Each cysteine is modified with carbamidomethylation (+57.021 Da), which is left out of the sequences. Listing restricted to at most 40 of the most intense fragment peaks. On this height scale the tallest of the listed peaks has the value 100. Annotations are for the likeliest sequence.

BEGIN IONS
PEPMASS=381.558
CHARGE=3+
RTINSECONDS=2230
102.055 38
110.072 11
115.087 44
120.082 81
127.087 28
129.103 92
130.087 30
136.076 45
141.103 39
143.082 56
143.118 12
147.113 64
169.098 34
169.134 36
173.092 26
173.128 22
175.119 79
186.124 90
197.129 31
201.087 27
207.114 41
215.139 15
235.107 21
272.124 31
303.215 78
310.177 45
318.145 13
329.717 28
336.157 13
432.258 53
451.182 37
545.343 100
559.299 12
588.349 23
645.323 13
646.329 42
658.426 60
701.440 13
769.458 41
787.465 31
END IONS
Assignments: 102.055 -> immonium E; 175.119 -> y1; 186.124 -> a2; 272.124 -> int(AAE); 303.215 -> y2; 329.717 -> y5(2+); 432.258 -> y3; 545.343 -> y4; 658.426 -> y5; 769.458 -> y6-18; 787.465 -> y6
Top hit: NVAAEILEKR
Confidence: almost certain
Calculated mass: 1141.6455 Da; Share of listed intensity explained: 39%; Bonds covered: 6 of 9; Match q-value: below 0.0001; Measured neutral mass: 1141.652 Da

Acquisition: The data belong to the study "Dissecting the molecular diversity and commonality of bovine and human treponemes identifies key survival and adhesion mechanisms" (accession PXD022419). Conditions of this sample: material: cell pellet. Protease: trypsin. Instrument: Q Exactive.